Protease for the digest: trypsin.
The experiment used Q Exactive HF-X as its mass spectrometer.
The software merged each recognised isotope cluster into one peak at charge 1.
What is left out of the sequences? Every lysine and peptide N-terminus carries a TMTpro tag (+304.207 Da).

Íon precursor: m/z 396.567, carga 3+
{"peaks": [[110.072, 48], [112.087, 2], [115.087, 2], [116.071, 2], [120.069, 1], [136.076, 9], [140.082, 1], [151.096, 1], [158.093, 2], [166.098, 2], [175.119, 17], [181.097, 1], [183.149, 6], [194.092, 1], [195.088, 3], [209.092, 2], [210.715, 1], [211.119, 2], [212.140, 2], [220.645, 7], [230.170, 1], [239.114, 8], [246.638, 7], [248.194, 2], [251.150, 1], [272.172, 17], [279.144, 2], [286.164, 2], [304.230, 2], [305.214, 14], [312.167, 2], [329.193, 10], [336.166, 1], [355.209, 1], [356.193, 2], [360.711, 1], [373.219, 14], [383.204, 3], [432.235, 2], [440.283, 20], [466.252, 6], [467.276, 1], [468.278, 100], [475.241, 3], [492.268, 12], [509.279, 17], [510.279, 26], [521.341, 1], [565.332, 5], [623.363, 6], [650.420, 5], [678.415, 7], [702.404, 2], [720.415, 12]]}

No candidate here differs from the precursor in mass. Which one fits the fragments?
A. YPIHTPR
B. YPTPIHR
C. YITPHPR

Answer: A
Ion matches (b and y): 10 for A, 6 for B and 5 for C.

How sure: 99%
Ions assigned: 175.119 (y1), 272.172 (y2), 373.219 (y3), 510.279 (y4), 623.363 (y5), 720.415 (y6), 360.711 (y6²⁺), 468.278 (b1), 565.332 (b2), 678.415 (b3), 158.093 (y1-NH3), 355.209 (y3-H2O), 356.193 (y3-NH3), 492.268 (y4-H2O), 246.638 (y4-H2O²⁺), 702.404 (y6-H2O), 440.283 (a1), 650.420 (a3), 211.119 (int(HT-CO)), 239.114 (int(HT)), 251.150 (int(IH)), 336.166 (int(HTP)), 110.072 (imm H), 112.087 (imm R-NH3), 136.076 (imm Y), 305.214 (intact tag)